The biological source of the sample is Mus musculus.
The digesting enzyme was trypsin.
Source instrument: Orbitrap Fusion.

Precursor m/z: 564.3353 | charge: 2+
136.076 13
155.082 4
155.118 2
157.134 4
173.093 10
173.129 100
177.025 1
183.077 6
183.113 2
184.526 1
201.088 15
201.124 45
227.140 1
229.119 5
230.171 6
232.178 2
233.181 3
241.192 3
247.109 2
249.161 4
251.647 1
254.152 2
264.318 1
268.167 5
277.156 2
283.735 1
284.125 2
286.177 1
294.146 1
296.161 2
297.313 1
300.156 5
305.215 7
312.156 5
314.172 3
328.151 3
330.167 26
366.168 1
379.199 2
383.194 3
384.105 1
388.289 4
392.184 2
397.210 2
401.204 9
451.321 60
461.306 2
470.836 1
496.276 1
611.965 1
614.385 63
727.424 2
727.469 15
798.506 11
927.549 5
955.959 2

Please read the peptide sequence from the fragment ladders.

Precursor m/z 564.3353 at 2+ works out to 1126.656 Da neutral mass.

The y series is read from the C-terminus and starts from water plus a proton (19.018):
y1 451.321: +432.303 = K(+304.21)
y2 614.385: +163.064 = Y
y3 727.469: +113.084 = L/I
y4 798.506: +71.037 = A
y5 927.549: +129.043 = E
MH+ minus the last y ion: 200.11 = a gap that may be L/I + S, or T + V (this step gives no order)

b series, N-terminal end first, starting from the mass of a proton (1.007):
b2 201.124: +200.117 = a gap that may be L/I + S, or T + V (this step gives no order)
b3 330.167: +129.043 = E
b4 401.204: +71.037 = A
Remainder from the last b ion to MH+ minus water: 708.45 = a gap, left open

Result: [200.117]EALYK(tmtpro), incomplete where a mass is shown. Any L could be I.

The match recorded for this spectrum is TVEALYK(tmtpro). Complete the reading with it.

TV accounts for the 200.117 gap (calc. 200.116).
The peptide's calculated mass is 1126.656 Da.

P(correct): 98%
Explained peaks:
* 451.32 = y1
* 614.39 = y2
* 727.47 = y3
* 798.51 = y4
* 927.55 = y5
* 201.12 = b2
* 330.17 = b3
* 401.20 = b4
* 183.11 = b2-H2O
* 312.16 = b3-H2O
* 383.19 = b4-H2O
* 496.28 = b5-H2O
* 173.13 = a2
* 173.09 = int. EA-CO
* 183.08 = int. EA-H2O
* 201.09 = int. EA
* 229.12 = int. VE
* 249.16 = int. LY-CO
* 277.16 = int. LY
* 296.16 = int. EAL-H2O
* 300.16 = int. VEA
* 314.17 = int. EAL
* 136.08 = Y immonium
* 305.22 = whole tag